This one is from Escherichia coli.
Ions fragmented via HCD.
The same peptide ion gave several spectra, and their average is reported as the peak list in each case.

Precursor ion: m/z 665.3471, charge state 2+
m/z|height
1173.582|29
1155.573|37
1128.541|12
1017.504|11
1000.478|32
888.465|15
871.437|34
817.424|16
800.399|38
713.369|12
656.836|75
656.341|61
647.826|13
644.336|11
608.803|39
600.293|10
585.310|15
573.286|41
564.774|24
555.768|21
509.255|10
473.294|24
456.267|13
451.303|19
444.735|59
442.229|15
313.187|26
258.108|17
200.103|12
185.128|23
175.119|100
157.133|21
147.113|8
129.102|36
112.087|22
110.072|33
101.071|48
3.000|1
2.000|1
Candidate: LAQEASQEAARR
Match probability: 0.99
PTMs: none | Molecular formula: C53H92N20O20 | Theoretical neutral mass: 1328.6797 Da | Intensity explained: 83% | Protein's organism: Escherichia coli | Order not shown by the fragments: Q7-E8, A9-R11
Fragment matches: 101.071 -> Q immonium | 112.087 -> R-NH3 immonium | 157.133 -> a2+ | 175.119 -> y1+ | 185.128 -> b2+ | 200.103 -> int AQ | 258.108 -> int QE | 313.187 -> b3+ | 442.229 -> b4+ | 444.735 -> y8++ | 456.267 -> y4-NH3+ | 473.294 -> y4+ | 509.255 -> y9++ | 564.774 -> y10-NH3++ | 573.286 -> y10++ | 585.310 -> y5-NH3+ | 600.293 -> b6+ | 608.803 -> y11++ | 656.341 -> parent-H2O++ | 656.836 -> parent-NH3++ | 713.369 -> y6-NH3+ | 800.399 -> y7-NH3+ | 817.424 -> y7+ | 871.437 -> y8-NH3+ | 888.465 -> y8+ | 1000.478 -> y9-NH3+ | 1017.504 -> y9+ | 1128.541 -> y10-NH3+ | 1155.573 -> b11+